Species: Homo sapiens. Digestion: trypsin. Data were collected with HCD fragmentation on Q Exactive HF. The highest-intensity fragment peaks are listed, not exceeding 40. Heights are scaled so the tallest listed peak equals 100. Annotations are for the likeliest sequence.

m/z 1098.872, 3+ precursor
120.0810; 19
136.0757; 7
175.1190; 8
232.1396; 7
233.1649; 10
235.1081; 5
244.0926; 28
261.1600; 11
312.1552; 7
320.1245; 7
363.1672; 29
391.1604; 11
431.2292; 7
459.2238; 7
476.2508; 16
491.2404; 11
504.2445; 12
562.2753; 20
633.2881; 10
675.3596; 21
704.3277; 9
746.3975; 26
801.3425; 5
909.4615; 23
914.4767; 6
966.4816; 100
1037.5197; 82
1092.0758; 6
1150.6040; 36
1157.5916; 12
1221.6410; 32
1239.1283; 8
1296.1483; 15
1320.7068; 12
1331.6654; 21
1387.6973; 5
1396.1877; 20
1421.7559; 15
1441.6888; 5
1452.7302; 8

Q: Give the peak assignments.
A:
ion	m/z
y1	175.12
y2	232.14
y4	491.24
y5	562.28
y6	675.36
y7	746.40
y8	909.46
y9	966.48
y10	1037.52
y11	1150.60
y12	1221.64
y13	1320.71
y14	1421.76
y17^2	914.48
y20^2	1092.08
y21^2	1157.59
y22^2	1239.13
y23^2	1296.15
y24^2	1331.67
y25^2	1396.19
y26^2	1452.73
b3	244.09
b4	391.16
b5	504.24
b6	633.29
b7	704.33
b8-NH3	801.34
a4	363.17
a5	476.25
internal FL-CO	233.16
internal YA	235.11
internal FL	261.16
internal GDF	320.12
F immonium	120.08
Y immonium	136.08

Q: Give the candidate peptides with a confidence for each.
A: AGDFLEANYMNLQRSYTVAIAGYALAQMGR [almost certain, 99%]

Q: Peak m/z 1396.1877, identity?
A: Ion y25^2 is the peak at m/z 1396.1877: the last 25 residues (EANYMNLQRSYTVAIAGYALAQMGR), charge 2+.

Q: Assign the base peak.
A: The ion y9 accounts for m/z 966.4816: the last 9 residues (GYALAQMGR), charge 1+.